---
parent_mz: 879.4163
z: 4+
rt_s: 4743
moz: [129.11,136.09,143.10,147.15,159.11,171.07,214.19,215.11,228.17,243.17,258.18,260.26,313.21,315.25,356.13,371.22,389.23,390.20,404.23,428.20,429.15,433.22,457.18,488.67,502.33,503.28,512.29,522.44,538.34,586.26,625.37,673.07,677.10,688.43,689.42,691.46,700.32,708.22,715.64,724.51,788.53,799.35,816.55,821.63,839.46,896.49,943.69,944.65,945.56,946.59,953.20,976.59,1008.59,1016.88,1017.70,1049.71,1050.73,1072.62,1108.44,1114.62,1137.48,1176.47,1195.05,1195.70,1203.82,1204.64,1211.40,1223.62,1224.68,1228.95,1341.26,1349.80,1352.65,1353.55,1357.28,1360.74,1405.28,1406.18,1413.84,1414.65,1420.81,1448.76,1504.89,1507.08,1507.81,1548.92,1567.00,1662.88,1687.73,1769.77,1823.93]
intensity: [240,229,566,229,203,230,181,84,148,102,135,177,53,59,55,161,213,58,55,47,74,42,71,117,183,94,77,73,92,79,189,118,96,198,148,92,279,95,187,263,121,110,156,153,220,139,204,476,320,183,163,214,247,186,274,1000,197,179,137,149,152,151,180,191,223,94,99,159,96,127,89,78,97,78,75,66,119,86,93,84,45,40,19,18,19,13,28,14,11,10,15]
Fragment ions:
147.15: y1 +K
260.26: y2 +I
389.23: y3 +E
502.33: y4 +L
688.43: y5 +W
816.55: y6 +Q
945.56: y7 +E
1223.62: y9 +DY
1352.65: y10 +E
677.10: y10^2
243.17: b2 +Q[Deamidated]L
1448.76: b13
953.20: b17^2
1017.70: b18^2 +E
129.11: y1-H2O
371.22: y3-H2O
976.59: y15-H2O^2
1008.59: b18-H2O^2
1195.05: b21-H2O^2
1341.26: b23-H2O^2
1405.28: b24-H2O^2
1420.81: a13
136.09: imm. Y
159.11: imm. W
390.20: y3 13C
946.59: y7 13C
1224.68: y9 13C
1353.55: y10 13C
Match: Q[Deamidated]LPVAHRPSVFQSPDEDEEEDYEQWLEIK
Match probability: 0.60
Could also be: QLPVAHRPSVFQSPDEDEEEDYEQWLEIK at M+1 (confidence 0.40)
Source protein: SURP and G-patch domain-containing protein 1 (SUGP1, Q8IWZ8)
Protein positions: 151-179
Organism: Homo sapiens

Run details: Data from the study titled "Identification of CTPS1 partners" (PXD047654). Source organism: Homo sapiens. Conditions of this sample: strain: HEK293T; material: cells; extract: GFP-Trap immunoprecipitate, on-bead tryptic digest. Proteins were digested with trypsin. Instrument used: Orbitrap Fusion. Fragmentation used: HCD. The fragment scans are low resolution (about ±0.5 m/z).